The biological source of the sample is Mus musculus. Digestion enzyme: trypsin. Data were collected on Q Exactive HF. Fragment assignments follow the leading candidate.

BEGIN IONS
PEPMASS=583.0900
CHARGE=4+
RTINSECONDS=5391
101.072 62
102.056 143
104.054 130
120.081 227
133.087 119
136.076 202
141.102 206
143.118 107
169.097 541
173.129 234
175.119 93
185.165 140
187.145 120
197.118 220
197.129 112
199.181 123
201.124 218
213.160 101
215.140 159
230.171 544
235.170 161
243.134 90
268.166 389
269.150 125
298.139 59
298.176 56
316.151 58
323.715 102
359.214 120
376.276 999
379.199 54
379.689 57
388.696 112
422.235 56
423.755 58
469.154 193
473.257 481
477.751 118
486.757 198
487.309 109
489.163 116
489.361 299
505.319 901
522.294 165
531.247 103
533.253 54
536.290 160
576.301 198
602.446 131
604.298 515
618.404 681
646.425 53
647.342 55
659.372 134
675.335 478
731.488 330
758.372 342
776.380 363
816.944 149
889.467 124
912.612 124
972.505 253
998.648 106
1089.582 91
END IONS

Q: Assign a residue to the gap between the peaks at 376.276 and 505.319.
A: The gap is 129.043, which matches glutamate (E), residue mass 129.043.

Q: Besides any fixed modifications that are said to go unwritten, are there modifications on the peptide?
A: Yes, namely a TMT 6/10/11-plex tag on the N-terminus and a TMT 6/10/11-plex tag on K17.

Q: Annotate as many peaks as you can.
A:
mz,ion
102.056,imm. E
104.054,imm. M
141.102,internal PA-CO
169.097,internal PA
173.129,internal TV-CO
185.165,internal VL-CO
187.145,internal TL-CO
197.129,internal TL-H2O
201.124,internal TV
213.160,internal VL
215.140,internal TL
230.171,whole tag
243.134,internal LE
268.166,internal PAV
298.139,internal EPA
359.214,b1
376.276,y1
473.257,b2
487.309,y2-H2O
505.319,y2
576.301,a3
604.298,b3
618.404,y3
647.342,a4
675.335,b4
731.488,y4
758.372,b5-H2O
776.380,b5
889.467,b6
972.505,b7-H2O
998.648,y7
1089.582,b8

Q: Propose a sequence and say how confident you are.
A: {"(tmt)-ENMATLTVLEPAVIIEK(tmt)": "fairly confident, 90%"}

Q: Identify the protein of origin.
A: Titin (Ttn, A2ASS6), residues 6581 to 6597.